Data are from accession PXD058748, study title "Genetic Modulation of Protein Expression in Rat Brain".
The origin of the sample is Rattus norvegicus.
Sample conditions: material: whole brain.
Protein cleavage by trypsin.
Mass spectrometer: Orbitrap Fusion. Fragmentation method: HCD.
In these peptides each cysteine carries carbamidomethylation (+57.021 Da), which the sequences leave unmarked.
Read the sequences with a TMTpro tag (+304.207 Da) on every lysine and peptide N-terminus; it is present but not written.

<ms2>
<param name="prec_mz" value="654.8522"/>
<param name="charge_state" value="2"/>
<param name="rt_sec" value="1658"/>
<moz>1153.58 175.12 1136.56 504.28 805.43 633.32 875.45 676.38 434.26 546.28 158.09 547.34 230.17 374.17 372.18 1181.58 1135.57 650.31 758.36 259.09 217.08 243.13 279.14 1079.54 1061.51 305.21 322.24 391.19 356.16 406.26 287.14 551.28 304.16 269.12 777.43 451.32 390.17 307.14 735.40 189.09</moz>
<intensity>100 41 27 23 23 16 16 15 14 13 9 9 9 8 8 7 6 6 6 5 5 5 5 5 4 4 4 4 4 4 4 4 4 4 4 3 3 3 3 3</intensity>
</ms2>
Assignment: ELEEISER
Confidence: 60%
Other contenders: ELEELSER - 40%
Mass alone cannot separate the I and L versions.
Assigned peaks for the first candidate: 175.12 -> y1, 304.16 -> y2, 391.19 -> y3, 504.28 -> y4, 633.32 -> y5, 875.45 -> y7, 434.26 -> b1, 547.34 -> b2, 676.38 -> b3, 805.43 -> b4, 158.09 -> y1-NH3, 287.14 -> y2-NH3, 374.17 -> y3-NH3, 406.26 -> a1, 777.43 -> a4, 189.09 -> internal SE-CO, 217.08 -> internal SE, 243.13 -> internal LE, 259.09 -> internal EE, 372.18 -> internal LEE, 305.21 -> whole tag